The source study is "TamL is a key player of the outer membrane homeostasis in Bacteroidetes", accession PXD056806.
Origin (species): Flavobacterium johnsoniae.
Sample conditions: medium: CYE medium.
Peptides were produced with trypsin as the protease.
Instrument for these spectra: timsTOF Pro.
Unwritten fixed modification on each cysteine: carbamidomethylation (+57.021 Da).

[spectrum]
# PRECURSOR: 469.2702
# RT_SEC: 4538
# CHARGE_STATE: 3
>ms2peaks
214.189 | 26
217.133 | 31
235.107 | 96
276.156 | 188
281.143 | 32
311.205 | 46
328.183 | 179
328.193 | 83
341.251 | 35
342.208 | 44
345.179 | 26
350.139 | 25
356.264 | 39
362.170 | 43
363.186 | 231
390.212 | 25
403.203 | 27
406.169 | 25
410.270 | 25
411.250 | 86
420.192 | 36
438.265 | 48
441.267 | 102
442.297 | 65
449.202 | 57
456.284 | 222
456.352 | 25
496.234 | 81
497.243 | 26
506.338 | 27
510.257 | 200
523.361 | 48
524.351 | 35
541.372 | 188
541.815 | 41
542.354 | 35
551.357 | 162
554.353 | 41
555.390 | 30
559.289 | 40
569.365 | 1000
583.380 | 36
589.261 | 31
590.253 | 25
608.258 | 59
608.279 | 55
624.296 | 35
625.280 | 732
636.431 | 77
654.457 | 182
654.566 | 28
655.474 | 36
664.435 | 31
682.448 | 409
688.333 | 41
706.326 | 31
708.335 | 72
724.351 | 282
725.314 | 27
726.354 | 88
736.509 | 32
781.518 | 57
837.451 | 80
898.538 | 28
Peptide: KLVDLLVDFSKE
Estimated confidence: almost certain
Other candidates: none found
PTMs: none
Chemical formula: C65H108N14O20
Calculated mass: 1404.7864 Da
Protein match: Lipoprotein (SAMN05444388_101765, A0A1M5H9Y4)
Location: 130-141
Species: Flavobacterium johnsoniae
Residues whose order the peaks leave open: K1-V3, K11-E12
Annotation: b(5) at 569.365, y(5) at 625.280, b(6) at 682.448, y(6) at 724.351, y(3) at 363.186, b(4) at 456.284, y(4) at 510.257, a(5) at 541.372, y(2) at 276.156, a(6) at 654.457, b(5)-H2O at 551.357, internal-LVDL at 441.267, internal-FS at 235.107, y(7) at 837.451, y(5)-NH3 at 608.258, internal-VDFS at 449.202, b(7) at 781.518, b(4)-H2O at 438.265, internal-VDF at 362.170, b(3) at 341.251, b(6)-H2O at 664.435, a(2) at 214.189, y(3)-H2O at 345.179